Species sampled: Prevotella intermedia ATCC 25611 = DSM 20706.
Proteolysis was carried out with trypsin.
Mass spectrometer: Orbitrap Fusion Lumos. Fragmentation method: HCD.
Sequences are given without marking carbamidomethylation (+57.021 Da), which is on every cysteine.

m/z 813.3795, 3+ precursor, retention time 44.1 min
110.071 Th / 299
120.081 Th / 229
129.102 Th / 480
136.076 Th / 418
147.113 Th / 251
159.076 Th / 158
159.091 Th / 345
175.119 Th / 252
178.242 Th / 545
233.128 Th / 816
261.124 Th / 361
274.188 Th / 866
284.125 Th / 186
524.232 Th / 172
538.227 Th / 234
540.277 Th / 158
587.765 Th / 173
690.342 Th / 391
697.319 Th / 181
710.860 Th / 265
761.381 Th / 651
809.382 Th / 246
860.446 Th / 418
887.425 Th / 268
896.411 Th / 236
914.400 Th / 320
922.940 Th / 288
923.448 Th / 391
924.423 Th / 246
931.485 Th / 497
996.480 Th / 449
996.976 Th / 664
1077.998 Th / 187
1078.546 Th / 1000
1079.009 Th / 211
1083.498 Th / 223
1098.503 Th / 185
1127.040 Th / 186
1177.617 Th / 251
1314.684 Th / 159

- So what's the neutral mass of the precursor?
  A neutral mass of 2437.117 Da follows from (m/z − 1.00728) × 3.

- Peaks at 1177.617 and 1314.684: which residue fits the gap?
  The difference is 137.067, which corresponds to histidine (H), residue mass 137.059.

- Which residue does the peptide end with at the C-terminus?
  R (arginine).

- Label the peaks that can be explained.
  175.119 -> y(1) +R, 274.188 -> y(2) +V, 690.342 -> y(6), 761.381 -> y(7) +A, 860.446 -> y(8) +V, 931.485 -> y(9) +A, 1078.546 -> y(10) +F, 1177.617 -> y(11) +V, 1314.684 -> y(12) +H, 887.425 -> y(16)++, 922.940 -> y(17)++ +A, 996.480 -> y(18)++ +F, 1077.998 -> y(19)++ +Y, 284.125 -> b(3) +ADP, 159.076 -> a(2), 233.128 -> internal PY-CO, 261.124 -> internal PY, 110.071 -> H immonium, 120.081 -> F immonium, 136.076 -> Y immonium, 923.448 -> y(17)++ isotope, 996.976 -> y(18)++ isotope

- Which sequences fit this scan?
  ADPYFANDETHVFAVASVDDVR (prob. 99%)

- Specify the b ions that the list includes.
  b3.